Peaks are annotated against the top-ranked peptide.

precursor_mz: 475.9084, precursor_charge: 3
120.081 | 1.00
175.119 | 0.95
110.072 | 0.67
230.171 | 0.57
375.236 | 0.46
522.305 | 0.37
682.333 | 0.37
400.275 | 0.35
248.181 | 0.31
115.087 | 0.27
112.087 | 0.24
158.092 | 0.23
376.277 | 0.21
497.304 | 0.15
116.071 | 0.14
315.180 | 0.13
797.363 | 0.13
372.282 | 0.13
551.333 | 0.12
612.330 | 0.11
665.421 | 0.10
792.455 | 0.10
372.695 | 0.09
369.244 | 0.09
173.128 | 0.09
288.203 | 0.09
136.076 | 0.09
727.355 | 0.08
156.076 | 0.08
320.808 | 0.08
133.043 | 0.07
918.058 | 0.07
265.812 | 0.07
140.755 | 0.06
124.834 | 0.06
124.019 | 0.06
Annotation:
* 175.119 = y1 +R
* 288.203 = y2 +L
* 375.236 = y3 +S
* 522.305 = y4 +F
* 682.333 = y5 +C[Carbamidomethyl]
* 797.363 = y6 +D
* 315.180 = b4++
* 372.695 = b5++ +D
* 158.092 = y1-NH3
* 497.304 = b3-NH3
* 612.330 = b4-NH3
* 727.355 = b5-NH3
* 112.087 = Imm-R-NH3
* 120.081 = Imm-F
* 133.043 = Imm-C(cam)
* 230.171 = whole tag
Best match: [TMT6plex]-RAGDDC[Carbamidomethyl]FSLR (0.99)
PTMs: a TMT 6/10/11-plex tag on the N-terminus and carbamidomethylation on C6 | Monoisotopic mass: 1424.7033 Da | Bond coverage: 6 of 9 | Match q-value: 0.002 | Protein match: Non-receptor tyrosine-protein kinase TYK2 (TYK2, P29597) | Residues: 539-548 | Species: Homo sapiens | Neutral mass: 1424.703 Da | Termini: one end was not made by the enzyme | Order not fixed by the main ion series: R1-D4

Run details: The sample was sourced from Homo sapiens. The proteins were cleaved with trypsin.